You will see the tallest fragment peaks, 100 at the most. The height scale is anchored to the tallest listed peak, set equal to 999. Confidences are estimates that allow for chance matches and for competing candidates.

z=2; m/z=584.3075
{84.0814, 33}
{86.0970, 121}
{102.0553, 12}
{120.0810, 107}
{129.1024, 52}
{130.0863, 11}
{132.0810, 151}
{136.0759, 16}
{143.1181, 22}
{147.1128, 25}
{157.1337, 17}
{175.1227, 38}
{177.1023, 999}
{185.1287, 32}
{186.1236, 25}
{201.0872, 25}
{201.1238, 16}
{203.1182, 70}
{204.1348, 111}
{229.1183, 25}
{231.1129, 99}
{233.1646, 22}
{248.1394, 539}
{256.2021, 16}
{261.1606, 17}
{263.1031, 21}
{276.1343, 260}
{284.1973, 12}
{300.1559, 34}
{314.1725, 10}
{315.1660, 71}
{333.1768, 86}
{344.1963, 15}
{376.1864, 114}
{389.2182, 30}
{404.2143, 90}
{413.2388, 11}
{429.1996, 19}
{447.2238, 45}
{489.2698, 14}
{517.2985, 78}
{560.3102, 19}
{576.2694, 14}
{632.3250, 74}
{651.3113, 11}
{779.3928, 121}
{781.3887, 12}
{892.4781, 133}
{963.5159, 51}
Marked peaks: 147.1128: y1, 204.1348: y2, 333.1768: y3, 404.2143: y4, 517.2985: y5, 632.3250: y6, 779.3928: y7, 892.4781: y8, 963.5159: y9, 276.1343: b2, 389.2182: b3, 651.3113: b5, 129.1024: y1-18, 130.0863: y1-17, 186.1236: y2-18, 315.1660: y3-18, 177.1023: a1, 248.1394: a2, 157.1337: int(AL-28), 185.1287: int(AL), 201.0872: int(AE), 201.1238: int(DL-28), 229.1183: int(DL), 233.1646: int(LF-28), 261.1606: int(LF), 263.1031: int(FD), 300.1559: int(DLA), 314.1725: int(LAE), 376.1864: int(LFD), 429.1996: int(DLAE), 447.2238: int(ALFD), 489.2698: int(LFDL), 84.0814: K-17 immonium, 86.0970: L/I immonium, 102.0553: E immonium, 120.0810: F immonium
Sequence: (+57.02)-FALFDLAEGK (prob. 85%)
Modifications: carbamidomethylation on the N-terminus | Calculated mass: 1166.5972 Da | Precursor mass error: +2.8 ppm | Cleavages seen: 9 of 9 | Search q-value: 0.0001 | Order not fixed by the main ion series: none

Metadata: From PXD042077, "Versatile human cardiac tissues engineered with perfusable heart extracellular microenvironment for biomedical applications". The sample was obtained from Sus scrofa domesticus. Experimental condition: material: decellularized heart extracellular matrix hydrogel. Protease used: trypsin. Recorded with HCD fragmentation (instrument: Q Exactive HF).